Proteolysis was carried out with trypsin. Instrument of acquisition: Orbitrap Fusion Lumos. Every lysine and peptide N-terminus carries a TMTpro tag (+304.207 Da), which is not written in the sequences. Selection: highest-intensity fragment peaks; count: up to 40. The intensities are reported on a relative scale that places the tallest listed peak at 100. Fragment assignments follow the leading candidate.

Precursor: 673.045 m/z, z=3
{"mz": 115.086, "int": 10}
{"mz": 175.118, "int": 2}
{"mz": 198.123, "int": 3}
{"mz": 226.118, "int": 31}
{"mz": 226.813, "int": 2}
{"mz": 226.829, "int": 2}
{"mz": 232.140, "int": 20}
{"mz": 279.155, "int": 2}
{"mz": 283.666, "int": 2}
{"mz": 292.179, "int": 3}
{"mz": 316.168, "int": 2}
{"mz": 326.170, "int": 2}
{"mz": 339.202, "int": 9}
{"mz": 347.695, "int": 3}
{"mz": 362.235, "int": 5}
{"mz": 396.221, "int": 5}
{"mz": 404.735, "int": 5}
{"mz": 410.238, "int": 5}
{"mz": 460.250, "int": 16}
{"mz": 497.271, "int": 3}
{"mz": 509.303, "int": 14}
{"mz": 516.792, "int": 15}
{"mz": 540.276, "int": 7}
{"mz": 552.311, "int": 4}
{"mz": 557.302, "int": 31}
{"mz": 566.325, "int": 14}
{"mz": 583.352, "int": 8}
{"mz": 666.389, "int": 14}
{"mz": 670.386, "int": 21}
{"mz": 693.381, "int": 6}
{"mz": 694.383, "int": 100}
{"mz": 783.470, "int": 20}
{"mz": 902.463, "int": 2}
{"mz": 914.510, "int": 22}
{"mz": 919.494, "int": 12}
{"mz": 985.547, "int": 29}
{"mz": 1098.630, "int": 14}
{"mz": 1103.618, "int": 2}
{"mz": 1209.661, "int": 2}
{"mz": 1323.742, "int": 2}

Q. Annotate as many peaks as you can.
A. 175.118 y1, 198.123 internal QP-CO, 226.118 internal QP, 232.140 y2, 279.155 y5(2+), 316.168 internal LAM, 326.170 internal PLD, 339.202 internal PQL, 362.235 b1, 410.238 internal PQLA, 460.250 y4, 509.303 b2, 540.276 y5-NH3, 557.302 y5, 566.325 b3, 666.389 a4, 670.386 y6, 694.383 b4, 783.470 y7, 902.463 b6-NH3, 914.510 y8, 919.494 b6, 985.547 y9, 1098.630 y10, 1103.618 b8, 1209.661 y11-NH3, 1323.742 y12

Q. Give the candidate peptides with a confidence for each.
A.
1. GFGQPQLAMILPLDGR (very strong)

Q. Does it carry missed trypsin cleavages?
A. None.

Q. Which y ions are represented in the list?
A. y1, y2, y4, y5, y6, y7, y8, y9, y10 and y12.